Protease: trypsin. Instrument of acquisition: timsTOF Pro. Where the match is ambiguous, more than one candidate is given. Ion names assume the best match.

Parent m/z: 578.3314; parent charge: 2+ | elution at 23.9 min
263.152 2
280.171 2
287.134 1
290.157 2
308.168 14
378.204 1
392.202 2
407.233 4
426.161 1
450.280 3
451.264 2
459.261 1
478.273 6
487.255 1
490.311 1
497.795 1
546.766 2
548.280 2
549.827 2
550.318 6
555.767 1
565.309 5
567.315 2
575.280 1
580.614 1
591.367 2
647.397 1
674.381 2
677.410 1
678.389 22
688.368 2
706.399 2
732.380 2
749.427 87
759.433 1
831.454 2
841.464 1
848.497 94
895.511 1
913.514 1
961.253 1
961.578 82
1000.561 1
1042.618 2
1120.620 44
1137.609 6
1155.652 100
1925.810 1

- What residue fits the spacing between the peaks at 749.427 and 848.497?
  Here the gap is 99.070, a match for valine (V) with its residue mass of 99.068.

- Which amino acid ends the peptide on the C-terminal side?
  It is arginine (R).

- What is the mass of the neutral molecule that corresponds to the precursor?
  Take the m/z, subtract 1.00728, multiply what remains by 2, and you get 1154.648 Da.

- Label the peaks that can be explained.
  451.26 y3 +YLR, 565.31 y4 +N, 678.39 y5 +L, 749.43 y6 +A, 848.50 y7 +V, 961.58 y8 +L, 549.83 y9^2 +H, 308.17 b3 +GHL, 407.23 b4 +V, 478.27 b5 +A, 591.37 b6 +L, 548.28 y4-NH3, 831.45 y7-NH3, 290.16 b3-H2O, 688.37 b7-NH3, 280.17 a3, 450.28 a5, 1155.65 parent

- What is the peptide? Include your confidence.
  GHLVALNYLR
ID confidence: 0.99

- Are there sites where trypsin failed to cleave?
  It has none.

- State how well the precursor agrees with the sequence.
  The theoretical value, m/z 578.3353, yields a relative error of -6.7 ppm.

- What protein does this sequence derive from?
  NAD-dependent epimerase/dehydratase domain-containing protein (PDIGIT_LOCUS1920, A0A9W4XKY6), residues 329 to 338.